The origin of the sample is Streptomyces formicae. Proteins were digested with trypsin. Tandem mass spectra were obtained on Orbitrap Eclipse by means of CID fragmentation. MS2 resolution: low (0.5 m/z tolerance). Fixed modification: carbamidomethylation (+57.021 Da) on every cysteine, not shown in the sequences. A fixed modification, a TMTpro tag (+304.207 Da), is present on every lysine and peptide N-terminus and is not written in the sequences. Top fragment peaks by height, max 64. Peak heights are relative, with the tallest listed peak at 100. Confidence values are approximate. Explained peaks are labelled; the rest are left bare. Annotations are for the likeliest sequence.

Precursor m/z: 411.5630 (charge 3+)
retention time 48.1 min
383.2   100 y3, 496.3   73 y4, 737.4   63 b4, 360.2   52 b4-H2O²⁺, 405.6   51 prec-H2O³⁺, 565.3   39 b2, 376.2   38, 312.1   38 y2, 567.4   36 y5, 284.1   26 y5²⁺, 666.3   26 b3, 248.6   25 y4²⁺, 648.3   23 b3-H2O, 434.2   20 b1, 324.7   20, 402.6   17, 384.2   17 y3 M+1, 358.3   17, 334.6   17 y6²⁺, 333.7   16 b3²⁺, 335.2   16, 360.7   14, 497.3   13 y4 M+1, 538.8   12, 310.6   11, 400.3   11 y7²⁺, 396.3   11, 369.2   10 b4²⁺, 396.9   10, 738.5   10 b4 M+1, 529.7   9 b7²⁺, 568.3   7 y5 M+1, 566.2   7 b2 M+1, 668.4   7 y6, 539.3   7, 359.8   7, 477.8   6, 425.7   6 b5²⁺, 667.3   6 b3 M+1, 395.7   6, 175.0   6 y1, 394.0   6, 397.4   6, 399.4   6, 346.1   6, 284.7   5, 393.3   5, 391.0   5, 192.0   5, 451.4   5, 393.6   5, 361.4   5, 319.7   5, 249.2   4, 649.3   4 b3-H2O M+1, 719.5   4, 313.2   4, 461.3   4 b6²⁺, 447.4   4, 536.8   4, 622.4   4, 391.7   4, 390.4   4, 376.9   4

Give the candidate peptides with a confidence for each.
EMTALAHR 99%

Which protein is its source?
cysteine desulfurase (KY5_2745, A0A291Q8G7), residues 219 to 226.